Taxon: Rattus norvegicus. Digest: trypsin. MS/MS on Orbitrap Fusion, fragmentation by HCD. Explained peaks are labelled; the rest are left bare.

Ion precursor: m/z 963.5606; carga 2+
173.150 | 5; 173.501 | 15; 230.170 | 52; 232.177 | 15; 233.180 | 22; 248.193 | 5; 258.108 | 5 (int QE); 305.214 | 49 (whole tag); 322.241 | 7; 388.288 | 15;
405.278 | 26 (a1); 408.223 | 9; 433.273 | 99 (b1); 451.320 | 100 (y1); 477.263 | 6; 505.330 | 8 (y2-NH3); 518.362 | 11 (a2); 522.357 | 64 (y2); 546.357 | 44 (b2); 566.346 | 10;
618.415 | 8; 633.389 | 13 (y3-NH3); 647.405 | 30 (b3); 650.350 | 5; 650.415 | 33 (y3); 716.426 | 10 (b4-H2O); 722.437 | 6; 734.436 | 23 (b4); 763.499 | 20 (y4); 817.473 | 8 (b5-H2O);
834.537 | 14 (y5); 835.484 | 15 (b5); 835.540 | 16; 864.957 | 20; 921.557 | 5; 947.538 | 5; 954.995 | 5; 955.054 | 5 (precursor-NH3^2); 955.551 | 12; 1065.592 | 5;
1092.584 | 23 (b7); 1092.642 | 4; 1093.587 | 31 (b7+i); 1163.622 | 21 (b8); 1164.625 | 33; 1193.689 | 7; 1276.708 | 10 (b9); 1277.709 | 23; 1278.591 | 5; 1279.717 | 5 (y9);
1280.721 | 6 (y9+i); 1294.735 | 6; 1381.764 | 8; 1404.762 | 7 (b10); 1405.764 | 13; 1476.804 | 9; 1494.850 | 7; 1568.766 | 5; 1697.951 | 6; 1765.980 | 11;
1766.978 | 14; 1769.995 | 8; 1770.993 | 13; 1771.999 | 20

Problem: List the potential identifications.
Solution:
- [+304.2071]-QLTSTQEALQAK[+304.2071] | firm

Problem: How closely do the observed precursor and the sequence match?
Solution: The calculated value is m/z 963.5612, and the resulting error is -0.6 ppm.

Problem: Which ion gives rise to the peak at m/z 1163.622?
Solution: The peak at m/z 1163.622 is b8: the first 8 residues (QLTSTQEA), charge 1+.